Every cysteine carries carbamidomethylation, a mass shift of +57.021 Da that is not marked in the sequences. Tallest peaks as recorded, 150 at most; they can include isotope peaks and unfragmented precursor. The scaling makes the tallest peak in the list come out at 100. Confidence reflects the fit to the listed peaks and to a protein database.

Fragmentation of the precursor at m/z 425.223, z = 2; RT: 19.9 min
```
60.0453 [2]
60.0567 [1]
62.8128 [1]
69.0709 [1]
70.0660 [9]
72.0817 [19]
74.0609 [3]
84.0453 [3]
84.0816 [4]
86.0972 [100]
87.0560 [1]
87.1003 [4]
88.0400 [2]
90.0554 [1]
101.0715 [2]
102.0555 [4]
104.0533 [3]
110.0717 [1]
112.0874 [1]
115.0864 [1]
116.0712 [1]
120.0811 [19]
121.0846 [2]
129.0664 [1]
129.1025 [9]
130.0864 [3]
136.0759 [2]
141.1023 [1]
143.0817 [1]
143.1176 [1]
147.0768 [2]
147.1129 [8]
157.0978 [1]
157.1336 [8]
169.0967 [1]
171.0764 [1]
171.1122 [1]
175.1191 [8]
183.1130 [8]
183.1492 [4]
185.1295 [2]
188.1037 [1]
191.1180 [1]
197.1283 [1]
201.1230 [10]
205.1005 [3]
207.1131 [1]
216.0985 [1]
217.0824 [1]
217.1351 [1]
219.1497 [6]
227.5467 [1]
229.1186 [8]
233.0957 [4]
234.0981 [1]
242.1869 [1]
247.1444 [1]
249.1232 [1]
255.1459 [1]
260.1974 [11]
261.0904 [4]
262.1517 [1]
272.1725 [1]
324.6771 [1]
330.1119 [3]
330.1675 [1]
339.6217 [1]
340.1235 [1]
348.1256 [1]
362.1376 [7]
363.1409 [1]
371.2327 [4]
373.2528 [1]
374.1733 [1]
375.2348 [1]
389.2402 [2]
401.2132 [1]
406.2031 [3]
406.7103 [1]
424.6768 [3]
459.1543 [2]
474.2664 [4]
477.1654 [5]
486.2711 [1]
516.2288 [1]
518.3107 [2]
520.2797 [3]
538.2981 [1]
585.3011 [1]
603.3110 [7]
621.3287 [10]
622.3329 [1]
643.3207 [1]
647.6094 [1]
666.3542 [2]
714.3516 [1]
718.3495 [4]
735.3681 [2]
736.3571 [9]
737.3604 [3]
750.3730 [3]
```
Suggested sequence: LDTMEIK
Est. probability: 99%
Mods: none | Share of listed intensity explained: 61% | Taxon: Myxococcus xanthus | Order not shown by the fragments: none
Fragment ions:
74.0609 → T immonium
84.0453 → E-H2O immonium
84.0816 → K-NH3 immonium
86.0972 → L/I immonium
87.1003 → L/I immonium isotope
88.0400 → D immonium
102.0555 → E immonium
104.0533 → M immonium
129.1025 → y1-H2O
130.0864 → y1-NH3
147.1129 → y1
201.1230 → a2
205.1005 → int. TM-CO
217.0824 → int. DT
229.1186 → b2
233.0957 → int. TM
234.0981 → int. TM isotope
242.1869 → y2-H2O
260.1974 → y2
261.0904 → int. ME
330.1119 → int. DTM-H2O
330.1675 → b3
348.1256 → int. DTM
362.1376 → int. TME
363.1409 → int. TME isotope
371.2327 → y3-H2O
374.1733 → int. MEI
389.2402 → y3
477.1654 → int. DTME
520.2797 → y4
621.3287 → y5
622.3329 → y5 isotope
718.3495 → y6-H2O
736.3571 → y6
737.3604 → y6 isotope

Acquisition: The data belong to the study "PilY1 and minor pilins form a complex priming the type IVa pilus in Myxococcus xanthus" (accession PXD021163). The origin of the sample is Myxococcus xanthus DK 1622. The sample: strain: DK1622 derivative. Digestion was done with trypsin. Instrument for these spectra: Q Exactive.